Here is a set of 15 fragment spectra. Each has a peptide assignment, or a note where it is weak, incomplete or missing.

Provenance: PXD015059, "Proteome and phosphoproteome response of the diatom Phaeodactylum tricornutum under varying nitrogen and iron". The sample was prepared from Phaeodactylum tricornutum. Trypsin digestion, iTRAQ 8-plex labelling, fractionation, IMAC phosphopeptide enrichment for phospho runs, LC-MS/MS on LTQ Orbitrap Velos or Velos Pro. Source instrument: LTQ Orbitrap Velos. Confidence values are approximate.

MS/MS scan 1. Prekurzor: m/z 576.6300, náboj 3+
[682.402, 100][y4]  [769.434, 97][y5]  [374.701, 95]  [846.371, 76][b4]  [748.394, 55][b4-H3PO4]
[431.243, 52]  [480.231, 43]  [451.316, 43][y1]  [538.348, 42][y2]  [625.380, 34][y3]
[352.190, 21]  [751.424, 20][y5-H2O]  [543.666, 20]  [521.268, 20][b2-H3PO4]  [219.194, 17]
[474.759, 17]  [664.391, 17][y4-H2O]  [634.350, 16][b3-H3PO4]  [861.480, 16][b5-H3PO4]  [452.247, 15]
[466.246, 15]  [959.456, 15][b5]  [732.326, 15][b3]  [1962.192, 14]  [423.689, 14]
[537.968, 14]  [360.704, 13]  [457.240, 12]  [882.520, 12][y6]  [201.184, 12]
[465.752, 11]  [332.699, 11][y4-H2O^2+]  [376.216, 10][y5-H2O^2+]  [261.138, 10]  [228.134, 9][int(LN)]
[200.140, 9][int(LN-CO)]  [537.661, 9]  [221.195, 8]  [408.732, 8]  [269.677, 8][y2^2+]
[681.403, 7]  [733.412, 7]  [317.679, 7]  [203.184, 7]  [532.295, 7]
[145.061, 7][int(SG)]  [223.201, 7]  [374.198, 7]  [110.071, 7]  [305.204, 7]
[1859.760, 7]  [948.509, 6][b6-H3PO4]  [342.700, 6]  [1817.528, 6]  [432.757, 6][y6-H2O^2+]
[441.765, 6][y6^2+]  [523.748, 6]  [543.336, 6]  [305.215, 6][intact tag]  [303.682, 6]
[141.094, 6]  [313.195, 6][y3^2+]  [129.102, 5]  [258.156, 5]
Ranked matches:
  (+304.21)-S(+79.97)M(+15.99)LNLSGSSK(+304.21) | almost certain
Cleavages seen: 7 of 9

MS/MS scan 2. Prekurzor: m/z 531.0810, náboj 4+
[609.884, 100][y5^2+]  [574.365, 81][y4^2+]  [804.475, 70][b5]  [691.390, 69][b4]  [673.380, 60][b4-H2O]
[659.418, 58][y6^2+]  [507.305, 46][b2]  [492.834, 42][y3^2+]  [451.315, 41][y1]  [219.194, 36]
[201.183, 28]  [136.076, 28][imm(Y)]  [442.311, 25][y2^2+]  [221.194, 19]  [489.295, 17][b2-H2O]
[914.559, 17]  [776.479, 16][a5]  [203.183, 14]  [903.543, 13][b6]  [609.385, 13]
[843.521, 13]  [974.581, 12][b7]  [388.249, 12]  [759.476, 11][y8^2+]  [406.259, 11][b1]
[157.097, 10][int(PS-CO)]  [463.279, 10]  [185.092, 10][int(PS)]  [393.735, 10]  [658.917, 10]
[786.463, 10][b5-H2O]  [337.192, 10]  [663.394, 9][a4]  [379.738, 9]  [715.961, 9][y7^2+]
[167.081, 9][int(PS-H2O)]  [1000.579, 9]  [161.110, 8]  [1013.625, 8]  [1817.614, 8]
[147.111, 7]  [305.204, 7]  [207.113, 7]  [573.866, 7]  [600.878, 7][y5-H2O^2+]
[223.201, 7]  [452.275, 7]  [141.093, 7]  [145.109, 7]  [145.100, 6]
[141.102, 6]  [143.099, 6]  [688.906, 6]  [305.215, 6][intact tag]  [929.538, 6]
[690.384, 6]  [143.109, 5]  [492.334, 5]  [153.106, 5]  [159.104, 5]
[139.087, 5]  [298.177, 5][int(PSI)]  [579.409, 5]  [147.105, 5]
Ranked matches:
  (+304.21)-TTPSIVAYTK(+304.21)K(+304.21) | almost certain
Cleavages seen: 10 of 10

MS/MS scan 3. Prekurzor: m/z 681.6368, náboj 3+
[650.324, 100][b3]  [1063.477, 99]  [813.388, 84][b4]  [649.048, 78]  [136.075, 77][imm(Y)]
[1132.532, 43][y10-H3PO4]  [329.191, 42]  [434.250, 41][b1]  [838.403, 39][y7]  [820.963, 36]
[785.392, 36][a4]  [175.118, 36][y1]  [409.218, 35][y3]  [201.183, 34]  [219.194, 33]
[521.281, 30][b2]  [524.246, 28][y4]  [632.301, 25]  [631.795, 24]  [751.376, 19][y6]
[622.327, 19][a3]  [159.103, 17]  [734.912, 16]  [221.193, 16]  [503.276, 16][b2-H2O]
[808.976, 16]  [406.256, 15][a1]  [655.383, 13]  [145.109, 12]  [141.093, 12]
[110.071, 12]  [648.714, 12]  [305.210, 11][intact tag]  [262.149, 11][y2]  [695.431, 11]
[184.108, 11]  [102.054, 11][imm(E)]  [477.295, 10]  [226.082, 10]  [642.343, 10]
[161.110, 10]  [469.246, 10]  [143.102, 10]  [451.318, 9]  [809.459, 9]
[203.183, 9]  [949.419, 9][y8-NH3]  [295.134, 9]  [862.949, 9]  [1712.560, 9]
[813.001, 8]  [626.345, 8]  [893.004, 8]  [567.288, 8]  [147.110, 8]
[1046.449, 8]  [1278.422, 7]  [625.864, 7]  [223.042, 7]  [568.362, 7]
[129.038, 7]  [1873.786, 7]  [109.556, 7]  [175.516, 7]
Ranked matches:
  (+304.21)-ESEYPS(+79.97)QSNIDFSR | almost certain
Cleavages seen: 10 of 13

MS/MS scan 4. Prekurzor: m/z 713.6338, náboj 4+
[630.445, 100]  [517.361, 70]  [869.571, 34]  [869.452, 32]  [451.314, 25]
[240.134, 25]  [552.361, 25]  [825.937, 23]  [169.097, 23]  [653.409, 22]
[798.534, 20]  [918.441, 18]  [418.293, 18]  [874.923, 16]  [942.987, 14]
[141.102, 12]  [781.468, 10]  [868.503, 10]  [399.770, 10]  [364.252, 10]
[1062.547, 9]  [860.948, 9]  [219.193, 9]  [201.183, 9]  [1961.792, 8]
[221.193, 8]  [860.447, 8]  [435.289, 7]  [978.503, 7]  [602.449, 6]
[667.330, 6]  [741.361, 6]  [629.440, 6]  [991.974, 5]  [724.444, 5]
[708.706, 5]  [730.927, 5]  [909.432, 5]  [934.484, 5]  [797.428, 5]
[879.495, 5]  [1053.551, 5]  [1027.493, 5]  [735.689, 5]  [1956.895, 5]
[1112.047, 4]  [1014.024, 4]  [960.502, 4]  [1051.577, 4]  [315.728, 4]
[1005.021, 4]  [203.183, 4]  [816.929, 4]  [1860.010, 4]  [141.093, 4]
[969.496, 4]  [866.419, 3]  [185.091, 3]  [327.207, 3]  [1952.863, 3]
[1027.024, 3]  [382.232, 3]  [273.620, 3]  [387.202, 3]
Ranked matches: no peptide assigned

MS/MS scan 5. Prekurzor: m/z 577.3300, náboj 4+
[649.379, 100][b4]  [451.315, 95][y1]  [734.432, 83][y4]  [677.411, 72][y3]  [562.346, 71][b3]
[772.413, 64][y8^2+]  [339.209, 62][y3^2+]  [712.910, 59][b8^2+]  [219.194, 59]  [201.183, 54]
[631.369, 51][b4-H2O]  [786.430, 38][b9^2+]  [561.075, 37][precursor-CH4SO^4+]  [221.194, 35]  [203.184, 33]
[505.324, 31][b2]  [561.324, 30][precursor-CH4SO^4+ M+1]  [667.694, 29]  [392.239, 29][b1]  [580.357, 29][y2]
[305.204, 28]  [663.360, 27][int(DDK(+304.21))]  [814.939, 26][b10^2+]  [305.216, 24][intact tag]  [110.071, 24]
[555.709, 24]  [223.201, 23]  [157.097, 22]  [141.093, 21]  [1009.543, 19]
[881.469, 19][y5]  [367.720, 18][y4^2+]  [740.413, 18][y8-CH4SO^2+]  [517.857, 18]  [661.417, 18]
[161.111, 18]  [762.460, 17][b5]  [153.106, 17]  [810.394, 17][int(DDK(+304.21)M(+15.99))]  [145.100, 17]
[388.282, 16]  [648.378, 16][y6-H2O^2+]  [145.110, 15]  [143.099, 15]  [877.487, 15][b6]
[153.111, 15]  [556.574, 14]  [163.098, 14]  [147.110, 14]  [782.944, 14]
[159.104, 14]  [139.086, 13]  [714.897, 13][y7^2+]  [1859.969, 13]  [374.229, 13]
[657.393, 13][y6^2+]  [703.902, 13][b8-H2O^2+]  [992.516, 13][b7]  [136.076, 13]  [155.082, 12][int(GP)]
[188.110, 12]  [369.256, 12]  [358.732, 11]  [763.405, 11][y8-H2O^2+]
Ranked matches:
  (+304.21)-SLGSIDDK(+304.21)M(+15.99)GPEK(+304.21) with an M+1 precursor | almost certain
Cleavages seen: 12 of 12

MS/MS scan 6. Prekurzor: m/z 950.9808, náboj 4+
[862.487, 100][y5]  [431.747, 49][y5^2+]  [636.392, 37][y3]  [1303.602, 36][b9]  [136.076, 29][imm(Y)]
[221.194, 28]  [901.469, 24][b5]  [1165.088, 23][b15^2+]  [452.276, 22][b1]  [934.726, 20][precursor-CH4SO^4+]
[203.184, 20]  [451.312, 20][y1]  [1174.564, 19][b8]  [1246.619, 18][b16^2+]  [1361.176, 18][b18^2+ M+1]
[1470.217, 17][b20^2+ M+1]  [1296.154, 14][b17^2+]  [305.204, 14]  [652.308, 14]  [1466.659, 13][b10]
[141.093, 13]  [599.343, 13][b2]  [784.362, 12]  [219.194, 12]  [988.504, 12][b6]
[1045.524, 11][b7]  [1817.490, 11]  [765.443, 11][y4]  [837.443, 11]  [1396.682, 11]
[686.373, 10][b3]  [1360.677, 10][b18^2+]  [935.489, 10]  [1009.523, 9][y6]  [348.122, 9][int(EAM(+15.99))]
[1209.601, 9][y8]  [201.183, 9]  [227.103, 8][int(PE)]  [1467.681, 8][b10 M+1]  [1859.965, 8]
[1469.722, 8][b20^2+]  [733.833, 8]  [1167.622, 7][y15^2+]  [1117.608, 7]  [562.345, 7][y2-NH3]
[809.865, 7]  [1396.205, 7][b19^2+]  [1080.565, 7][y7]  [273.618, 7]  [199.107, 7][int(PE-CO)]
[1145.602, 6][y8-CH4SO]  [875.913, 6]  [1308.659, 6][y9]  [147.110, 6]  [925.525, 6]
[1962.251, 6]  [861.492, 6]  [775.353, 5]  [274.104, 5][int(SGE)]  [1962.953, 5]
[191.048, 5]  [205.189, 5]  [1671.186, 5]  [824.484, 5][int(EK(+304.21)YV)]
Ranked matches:
  (+304.21)-FFSSQSGEEYTSLEK(+304.21)YVEAM(+15.99)PEGQK(+304.21) with an M+1 precursor | almost certain
Cleavages seen: 18 of 24

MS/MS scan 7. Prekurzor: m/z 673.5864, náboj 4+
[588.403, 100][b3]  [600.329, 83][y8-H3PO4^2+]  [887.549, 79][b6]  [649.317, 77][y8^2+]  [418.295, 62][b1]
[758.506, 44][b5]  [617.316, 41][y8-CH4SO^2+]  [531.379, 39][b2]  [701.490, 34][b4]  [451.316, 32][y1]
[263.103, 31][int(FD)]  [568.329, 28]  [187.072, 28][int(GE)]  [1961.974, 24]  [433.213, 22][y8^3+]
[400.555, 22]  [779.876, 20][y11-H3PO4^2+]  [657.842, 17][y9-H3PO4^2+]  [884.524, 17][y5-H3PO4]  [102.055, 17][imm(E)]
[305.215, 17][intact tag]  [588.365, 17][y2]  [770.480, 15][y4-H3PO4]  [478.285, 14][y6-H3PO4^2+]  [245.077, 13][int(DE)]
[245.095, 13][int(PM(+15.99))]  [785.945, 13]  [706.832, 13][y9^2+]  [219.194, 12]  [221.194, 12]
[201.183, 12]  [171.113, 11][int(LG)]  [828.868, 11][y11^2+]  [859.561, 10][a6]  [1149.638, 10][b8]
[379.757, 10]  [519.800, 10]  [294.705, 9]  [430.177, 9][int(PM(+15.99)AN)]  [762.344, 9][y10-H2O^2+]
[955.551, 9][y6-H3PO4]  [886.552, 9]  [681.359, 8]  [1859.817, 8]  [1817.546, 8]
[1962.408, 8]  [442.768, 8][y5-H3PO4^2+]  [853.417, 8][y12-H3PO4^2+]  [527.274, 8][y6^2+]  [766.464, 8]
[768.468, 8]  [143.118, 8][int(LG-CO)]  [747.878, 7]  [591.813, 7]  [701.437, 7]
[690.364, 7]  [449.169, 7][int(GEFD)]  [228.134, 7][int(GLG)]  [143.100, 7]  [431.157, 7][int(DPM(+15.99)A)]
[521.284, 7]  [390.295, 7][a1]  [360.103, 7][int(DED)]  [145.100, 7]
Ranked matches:
  (+304.21)-LLGLGEFDEDPM(+15.99)ANS(+79.97)LHK(+304.21) with an M+1 precursor | more likely than not
  (+304.21)-LLGLGEFDEDP(+15.99)MANS(+79.97)LHK(+304.21) with an M+1 precursor | less likely

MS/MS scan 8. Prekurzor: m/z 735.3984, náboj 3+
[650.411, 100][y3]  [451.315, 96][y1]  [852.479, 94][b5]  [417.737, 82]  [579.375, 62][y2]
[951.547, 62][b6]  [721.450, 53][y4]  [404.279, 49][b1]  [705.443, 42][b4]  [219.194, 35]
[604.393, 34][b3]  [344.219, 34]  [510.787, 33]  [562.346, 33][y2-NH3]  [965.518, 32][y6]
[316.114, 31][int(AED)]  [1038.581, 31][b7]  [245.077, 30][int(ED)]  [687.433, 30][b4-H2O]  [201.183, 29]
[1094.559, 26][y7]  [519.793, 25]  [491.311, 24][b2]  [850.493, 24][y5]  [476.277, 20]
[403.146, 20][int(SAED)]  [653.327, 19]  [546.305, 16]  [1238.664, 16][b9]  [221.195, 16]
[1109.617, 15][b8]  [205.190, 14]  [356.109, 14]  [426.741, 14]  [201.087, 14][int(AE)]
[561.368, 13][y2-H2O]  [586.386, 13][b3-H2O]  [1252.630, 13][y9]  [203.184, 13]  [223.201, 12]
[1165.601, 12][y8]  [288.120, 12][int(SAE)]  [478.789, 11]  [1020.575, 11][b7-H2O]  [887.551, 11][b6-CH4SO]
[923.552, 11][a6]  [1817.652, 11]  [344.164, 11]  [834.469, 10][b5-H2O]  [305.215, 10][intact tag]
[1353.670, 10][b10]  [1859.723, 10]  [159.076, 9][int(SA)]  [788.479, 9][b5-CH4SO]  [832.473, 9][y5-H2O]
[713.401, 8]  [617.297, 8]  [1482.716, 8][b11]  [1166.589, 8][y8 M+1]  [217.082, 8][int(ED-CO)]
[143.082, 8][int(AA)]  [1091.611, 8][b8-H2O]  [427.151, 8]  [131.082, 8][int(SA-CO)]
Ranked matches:
  (+304.21)-VSLTM(+15.99)VSAEDEAAQK(+304.21) with an M+1 precursor | almost certain
Cleavages seen: 14 of 14

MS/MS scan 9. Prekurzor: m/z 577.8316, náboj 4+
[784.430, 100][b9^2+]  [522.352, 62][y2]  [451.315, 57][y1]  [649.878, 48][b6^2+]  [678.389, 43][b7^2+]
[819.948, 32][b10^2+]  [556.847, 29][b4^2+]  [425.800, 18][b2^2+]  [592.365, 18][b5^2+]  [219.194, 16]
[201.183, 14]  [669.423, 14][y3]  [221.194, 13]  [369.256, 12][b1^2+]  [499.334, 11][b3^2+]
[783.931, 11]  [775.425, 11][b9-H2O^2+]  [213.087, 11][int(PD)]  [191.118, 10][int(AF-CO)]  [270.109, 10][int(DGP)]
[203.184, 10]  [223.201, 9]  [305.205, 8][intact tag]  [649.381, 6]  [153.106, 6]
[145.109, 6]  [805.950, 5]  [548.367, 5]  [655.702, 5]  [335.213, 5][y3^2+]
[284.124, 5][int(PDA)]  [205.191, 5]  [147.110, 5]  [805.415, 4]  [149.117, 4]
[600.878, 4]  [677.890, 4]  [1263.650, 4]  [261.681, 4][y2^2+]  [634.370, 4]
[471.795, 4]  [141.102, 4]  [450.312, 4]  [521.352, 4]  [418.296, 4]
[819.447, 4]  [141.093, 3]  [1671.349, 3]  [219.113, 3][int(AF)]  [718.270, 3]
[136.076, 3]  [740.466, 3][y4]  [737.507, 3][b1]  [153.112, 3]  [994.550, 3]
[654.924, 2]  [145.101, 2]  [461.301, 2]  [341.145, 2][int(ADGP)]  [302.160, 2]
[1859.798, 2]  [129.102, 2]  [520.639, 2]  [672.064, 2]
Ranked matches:
  (+304.21)-K(+304.21)IFDADGPDAFAK(+304.21) with an M+1 precursor | almost certain
Cleavages seen: 11 of 12

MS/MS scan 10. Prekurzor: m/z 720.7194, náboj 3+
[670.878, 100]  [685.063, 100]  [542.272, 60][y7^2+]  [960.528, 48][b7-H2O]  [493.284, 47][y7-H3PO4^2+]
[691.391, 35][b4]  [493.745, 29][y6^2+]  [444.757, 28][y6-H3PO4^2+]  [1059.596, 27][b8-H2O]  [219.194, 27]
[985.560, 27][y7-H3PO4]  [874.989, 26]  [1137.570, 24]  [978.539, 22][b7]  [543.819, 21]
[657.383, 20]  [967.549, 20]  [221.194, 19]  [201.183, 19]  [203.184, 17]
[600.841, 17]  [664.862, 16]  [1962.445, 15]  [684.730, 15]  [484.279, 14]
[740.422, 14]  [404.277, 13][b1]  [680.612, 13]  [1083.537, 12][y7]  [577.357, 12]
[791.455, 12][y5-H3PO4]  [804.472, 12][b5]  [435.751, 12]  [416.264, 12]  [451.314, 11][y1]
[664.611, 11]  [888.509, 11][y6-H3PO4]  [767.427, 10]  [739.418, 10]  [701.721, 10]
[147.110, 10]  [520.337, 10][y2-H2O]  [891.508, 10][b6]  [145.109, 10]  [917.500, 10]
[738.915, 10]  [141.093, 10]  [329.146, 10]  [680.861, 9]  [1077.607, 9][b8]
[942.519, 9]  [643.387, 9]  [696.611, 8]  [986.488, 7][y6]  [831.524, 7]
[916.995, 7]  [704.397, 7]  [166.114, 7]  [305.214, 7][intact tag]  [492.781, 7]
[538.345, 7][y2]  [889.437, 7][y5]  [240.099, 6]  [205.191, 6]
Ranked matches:
  (+304.21)-VTADLSSVPPPSS(+79.97)SK(+304.21) | about even
  (+304.21)-VTADLSSVPPPS(+79.97)SSK(+304.21) | less likely
  (+304.21)-VTADLSSVPPPSSS(+79.97)K(+304.21) | less likely

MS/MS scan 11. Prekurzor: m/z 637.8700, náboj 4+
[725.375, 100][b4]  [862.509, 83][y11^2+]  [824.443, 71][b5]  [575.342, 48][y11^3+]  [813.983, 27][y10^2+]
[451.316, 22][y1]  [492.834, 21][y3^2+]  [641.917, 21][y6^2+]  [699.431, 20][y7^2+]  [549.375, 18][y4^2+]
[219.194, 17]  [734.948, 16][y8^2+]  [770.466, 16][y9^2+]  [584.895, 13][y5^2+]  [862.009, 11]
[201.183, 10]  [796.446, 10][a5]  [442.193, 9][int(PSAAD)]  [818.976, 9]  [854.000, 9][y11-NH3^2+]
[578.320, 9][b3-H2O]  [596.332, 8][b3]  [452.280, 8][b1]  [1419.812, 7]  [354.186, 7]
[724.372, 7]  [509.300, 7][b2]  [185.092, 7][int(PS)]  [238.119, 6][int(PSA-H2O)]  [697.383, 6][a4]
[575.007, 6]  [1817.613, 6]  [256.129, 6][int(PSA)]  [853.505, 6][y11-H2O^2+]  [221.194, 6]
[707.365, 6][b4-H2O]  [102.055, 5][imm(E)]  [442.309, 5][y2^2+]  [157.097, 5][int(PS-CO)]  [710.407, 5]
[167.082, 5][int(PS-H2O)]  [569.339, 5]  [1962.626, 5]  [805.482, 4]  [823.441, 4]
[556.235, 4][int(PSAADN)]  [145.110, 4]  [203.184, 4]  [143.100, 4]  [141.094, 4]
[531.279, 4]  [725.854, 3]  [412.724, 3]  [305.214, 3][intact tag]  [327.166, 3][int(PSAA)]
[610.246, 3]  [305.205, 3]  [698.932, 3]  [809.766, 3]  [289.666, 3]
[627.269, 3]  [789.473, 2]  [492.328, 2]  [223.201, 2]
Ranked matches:
  (+304.21)-FGSEVPSAADNALTK(+304.21)K(+304.21) with an M+1 precursor | almost certain
Cleavages seen: 15 of 15

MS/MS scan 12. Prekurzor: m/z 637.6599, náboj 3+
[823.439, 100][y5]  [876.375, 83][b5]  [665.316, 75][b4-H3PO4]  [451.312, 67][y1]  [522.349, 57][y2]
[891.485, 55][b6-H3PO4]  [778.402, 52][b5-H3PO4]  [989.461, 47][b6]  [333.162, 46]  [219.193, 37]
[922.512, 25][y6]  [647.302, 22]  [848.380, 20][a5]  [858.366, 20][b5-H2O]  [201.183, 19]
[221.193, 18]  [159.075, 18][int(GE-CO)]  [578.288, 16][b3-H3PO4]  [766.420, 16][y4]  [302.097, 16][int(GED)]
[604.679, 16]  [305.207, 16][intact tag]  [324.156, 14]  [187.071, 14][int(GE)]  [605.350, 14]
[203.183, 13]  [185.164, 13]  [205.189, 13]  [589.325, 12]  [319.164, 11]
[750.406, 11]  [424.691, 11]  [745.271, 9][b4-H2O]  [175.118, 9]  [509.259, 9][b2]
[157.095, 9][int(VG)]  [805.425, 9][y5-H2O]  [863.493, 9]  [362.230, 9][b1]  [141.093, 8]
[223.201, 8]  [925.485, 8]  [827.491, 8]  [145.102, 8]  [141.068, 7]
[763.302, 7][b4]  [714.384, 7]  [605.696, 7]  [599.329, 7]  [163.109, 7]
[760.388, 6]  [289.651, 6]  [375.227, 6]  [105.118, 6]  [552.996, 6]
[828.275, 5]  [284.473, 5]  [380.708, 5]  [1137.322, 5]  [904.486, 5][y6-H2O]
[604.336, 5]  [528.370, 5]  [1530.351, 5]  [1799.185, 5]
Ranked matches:
  (+304.21)-GM(+15.99)S(+79.97)SLLVGEDAK(+304.21) | almost certain
Cleavages seen: 9 of 11

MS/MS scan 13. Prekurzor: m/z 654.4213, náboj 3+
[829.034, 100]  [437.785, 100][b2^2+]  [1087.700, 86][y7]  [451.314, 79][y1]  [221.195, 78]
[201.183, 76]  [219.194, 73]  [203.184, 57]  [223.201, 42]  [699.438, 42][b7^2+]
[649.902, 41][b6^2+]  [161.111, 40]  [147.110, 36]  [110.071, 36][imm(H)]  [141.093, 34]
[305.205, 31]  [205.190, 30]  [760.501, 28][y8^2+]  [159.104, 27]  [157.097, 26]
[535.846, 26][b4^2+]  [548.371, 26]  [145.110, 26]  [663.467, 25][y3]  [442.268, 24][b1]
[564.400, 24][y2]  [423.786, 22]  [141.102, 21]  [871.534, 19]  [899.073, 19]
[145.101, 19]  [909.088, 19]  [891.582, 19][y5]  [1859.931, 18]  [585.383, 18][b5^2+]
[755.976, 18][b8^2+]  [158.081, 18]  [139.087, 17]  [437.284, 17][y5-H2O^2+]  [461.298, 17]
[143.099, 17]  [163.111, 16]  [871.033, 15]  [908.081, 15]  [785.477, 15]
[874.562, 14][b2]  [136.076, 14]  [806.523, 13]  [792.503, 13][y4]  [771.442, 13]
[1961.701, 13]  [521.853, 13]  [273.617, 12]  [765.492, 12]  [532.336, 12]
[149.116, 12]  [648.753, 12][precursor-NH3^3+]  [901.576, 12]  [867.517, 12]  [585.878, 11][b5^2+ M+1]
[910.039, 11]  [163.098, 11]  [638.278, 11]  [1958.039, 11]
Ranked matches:
  (+304.21)-HK(+304.21)PVVEVLK(+304.21) | almost certain
Cleavages seen: 7 of 8

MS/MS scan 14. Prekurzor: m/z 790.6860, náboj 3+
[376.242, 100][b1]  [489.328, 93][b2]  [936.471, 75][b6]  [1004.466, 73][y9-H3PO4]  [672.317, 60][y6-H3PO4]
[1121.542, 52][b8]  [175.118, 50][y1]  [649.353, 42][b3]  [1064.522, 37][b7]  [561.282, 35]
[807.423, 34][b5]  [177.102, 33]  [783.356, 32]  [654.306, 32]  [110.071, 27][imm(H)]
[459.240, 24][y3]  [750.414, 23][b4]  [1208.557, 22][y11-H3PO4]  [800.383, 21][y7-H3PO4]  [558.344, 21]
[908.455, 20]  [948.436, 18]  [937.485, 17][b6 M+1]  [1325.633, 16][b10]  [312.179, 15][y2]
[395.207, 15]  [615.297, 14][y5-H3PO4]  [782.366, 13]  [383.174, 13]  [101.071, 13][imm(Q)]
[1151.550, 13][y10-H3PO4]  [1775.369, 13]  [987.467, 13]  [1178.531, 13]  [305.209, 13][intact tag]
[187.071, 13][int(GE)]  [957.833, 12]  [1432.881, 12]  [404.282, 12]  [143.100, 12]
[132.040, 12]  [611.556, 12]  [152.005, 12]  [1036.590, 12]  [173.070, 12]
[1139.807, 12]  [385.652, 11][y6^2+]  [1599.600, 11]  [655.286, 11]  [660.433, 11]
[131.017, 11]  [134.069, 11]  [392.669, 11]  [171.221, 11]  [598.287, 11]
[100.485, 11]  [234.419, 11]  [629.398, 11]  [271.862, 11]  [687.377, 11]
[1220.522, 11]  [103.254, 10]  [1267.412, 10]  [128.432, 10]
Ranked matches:
  (+304.21)-ALC(+57.02)TGEQGFGFQGSS(+79.97)FHR | more likely than not
  (+304.21)-ALC(+57.02)TGEQGFGFQGS(+79.97)SFHR | less likely

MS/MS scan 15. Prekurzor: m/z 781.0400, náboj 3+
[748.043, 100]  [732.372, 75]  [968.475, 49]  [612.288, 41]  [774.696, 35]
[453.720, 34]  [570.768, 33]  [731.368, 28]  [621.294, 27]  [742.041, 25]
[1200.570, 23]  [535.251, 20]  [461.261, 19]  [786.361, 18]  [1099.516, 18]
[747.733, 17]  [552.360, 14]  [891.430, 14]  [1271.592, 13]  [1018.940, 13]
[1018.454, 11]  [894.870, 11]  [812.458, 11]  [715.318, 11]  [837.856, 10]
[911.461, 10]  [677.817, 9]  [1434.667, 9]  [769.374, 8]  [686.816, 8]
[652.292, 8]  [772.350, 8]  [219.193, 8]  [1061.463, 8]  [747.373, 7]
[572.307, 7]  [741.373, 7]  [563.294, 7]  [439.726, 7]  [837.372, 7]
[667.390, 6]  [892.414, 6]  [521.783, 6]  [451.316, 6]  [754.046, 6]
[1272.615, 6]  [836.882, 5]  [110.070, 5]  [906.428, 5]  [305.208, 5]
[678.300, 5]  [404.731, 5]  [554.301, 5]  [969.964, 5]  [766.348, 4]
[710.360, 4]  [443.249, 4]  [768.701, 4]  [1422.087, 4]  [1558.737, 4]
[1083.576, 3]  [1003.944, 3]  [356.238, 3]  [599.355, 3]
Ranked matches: unassigned